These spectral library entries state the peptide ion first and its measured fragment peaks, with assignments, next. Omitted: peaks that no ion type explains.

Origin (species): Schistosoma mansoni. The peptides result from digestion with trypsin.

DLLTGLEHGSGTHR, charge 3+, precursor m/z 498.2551
110.071	51.5 imm H,
112.087	5.6 imm R-NH3,
143.118	10.2 GL-CO internal,
171.113	7.7 GL internal,
175.119	52.1 y1,
187.144	7.8 LT-CO internal,
197.128	7.7 LT-H2O internal,
201.123	100.0 a2,
215.139	25.9 LT internal,
229.118	22.9 b2,
243.133	10.6 LE internal,
254.149	8.6 LTG-H2O internal,
272.158	4.9 LTG internal,
312.179	9.6 y2,
470.256	8.7 y4,
557.278	8.7 y5,
614.299	47.8 y6,
751.357	56.8 y7,
862.389	10.5 y8-H2O,
880.405	19.8 y8,
1050.499	18.8 y10,
1133.542	5.0 y11-H2O,
1151.549	21.5 y11,
1264.647	5.6 y12
Conf.: very strong, 99%

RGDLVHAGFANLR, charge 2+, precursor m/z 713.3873
110.072	41.4 imm H,
112.087	5.7 imm R-NH3,
120.081	20.9 imm F,
175.119	29.7 y1,
288.203	6.3 y2,
329.156	9.2 b3,
541.307	3.7 b5,
748.413	7.1 y7,
806.412	6.9 b8,
885.468	3.6 y8,
1097.625	6.6 y10,
1138.569	6.4 b11,
1425.762	100.0 p
Conf.: very strong, 99%

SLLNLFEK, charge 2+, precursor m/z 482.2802
84.045	4.6 imm E-H2O,
84.081	14.3 imm K-NH3,
86.097	92.0 imm L/I,
87.055	9.5 imm N,
102.055	2.9 imm E,
120.081	28.0 imm F,
129.102	16.2 y1-H2O,
130.086	8.0 y1-NH3,
147.113	14.4 y1,
173.128	100.0 a2,
183.113	2.6 b2-H2O,
200.139	6.2 LN-CO internal,
201.123	17.5 b2,
228.133	27.5 LN internal,
233.164	3.6 LF-CO internal,
249.122	2.6 FE-CO internal,
258.144	10.1 y2-H2O,
261.159	3.5 LF internal,
276.155	8.8 y2,
277.118	3.7 FE internal,
296.196	2.0 b3-H2O,
341.218	10.5 LLN internal,
375.200	4.9 NLF internal,
390.201	1.5 LFE internal,
423.223	13.6 y3,
536.307	5.7 y4,
633.321	3.0 y5-NH3,
650.351	8.0 y5,
763.435	11.7 y6
Conf.: very strong, 99%